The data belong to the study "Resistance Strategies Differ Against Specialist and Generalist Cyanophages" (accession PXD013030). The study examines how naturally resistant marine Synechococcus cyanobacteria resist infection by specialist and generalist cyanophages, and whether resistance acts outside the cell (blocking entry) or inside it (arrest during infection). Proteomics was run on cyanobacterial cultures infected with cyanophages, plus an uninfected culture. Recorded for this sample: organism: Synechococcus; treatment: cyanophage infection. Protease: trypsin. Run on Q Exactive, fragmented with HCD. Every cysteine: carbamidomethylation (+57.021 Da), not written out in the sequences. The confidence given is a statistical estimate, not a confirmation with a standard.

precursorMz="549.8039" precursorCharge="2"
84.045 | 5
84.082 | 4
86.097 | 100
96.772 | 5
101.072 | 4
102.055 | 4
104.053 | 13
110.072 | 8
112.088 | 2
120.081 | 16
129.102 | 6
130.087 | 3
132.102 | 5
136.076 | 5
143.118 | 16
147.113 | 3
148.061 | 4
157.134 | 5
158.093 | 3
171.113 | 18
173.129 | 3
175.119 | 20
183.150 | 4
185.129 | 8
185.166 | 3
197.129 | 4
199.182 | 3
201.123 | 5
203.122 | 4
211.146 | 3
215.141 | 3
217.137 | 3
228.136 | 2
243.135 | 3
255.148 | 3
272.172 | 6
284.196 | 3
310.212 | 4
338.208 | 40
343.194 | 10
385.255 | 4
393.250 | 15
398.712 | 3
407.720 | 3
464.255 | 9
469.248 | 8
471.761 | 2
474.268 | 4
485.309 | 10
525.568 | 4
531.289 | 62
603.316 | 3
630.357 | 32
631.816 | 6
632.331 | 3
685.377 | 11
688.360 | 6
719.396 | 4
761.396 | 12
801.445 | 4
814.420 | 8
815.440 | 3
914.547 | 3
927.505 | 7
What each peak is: 175.119 y1 +R, 474.268 y4 +GIE, 531.289 y5 +G, 630.357 y6 +V, 761.396 y7 +M, 338.208 b3 +[Gln->pyro-Glu]-QLL, 469.248 b4 +M, 158.093 y1-NH3, 84.045 a1, 197.129 a2, 310.212 a3, 143.118 GI-CO internal, 171.113 GI internal, 215.141 IE-CO internal, 228.136 GGI internal, 243.135 IE internal, 86.097 Imm-L/I, 101.072 Imm-Q, 102.055 Imm-E, 104.053 Imm-M, 112.088 Imm-R-NH3
Peptide call: [Gln->pyro-Glu]-QLLMVGGIER - 65% or [Gln->pyro-Glu]-QLLMVGGLER - 30%
Mass alone cannot separate the I and L versions.